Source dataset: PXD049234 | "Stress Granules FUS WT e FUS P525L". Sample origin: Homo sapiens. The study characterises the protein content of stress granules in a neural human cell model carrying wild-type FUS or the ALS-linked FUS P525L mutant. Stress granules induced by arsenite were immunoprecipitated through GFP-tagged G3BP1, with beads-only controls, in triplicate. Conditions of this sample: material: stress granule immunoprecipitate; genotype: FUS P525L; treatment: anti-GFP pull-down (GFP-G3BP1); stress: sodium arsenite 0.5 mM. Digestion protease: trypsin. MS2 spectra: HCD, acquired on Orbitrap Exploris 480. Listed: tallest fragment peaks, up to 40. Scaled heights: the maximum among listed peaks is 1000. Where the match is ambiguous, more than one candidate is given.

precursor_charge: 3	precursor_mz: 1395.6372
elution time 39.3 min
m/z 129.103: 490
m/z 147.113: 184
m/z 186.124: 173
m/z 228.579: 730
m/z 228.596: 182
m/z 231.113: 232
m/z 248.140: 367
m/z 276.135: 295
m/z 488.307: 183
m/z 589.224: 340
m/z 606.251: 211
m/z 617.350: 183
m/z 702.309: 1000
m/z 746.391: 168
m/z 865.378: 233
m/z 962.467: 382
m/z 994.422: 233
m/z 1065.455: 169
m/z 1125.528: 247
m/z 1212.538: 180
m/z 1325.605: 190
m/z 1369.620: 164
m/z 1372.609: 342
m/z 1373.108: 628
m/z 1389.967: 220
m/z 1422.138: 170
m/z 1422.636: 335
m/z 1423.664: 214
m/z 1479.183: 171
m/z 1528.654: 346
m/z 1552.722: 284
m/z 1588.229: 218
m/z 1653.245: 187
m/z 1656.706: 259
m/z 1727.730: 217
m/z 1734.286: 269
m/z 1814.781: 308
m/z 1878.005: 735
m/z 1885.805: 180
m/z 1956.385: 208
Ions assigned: {"y1": 147.113, "y4": 488.307, "y5": 617.350, "y6": 746.391, "y8": 962.467, "y9": 1125.528, "y12": 1528.654, "y13": 1656.706, "y14": 1727.730, "y15": 1814.781, "y16": 1885.805, "y24^2": 1372.609, "y25^2": 1422.138, "b2": 276.135, "b5": 606.251, "y1-H2O": 129.103, "b5-NH3": 589.224, "b6-NH3": 702.309, "b7-NH3": 865.378, "b8-NH3": 994.422, "b9-NH3": 1065.455, "b11-NH3": 1325.605, "a2": 248.140, "prec-NH3^3": 1389.967, "GK internal": 186.124, "y24^2 isotope": 1373.108, "y25^2 isotope": 1422.636}
Plausible peptides:
  QFSENIYEAFLVGKPSDC[+57.0215]TLASAQC[+57.0215]NEYSEEEELVK [0.90]
PTMs: carbamidomethylation on C18 and carbamidomethylation on C25; Precursor error: +0.5 ppm; Intensity explained: 68%; Bond coverage: 15 of 35; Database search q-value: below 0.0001; From protein: ATP-dependent RNA helicase DHX30 (DHX30, Q7L2E3); Species: Homo sapiens; Neutral mass: 4183.890 Da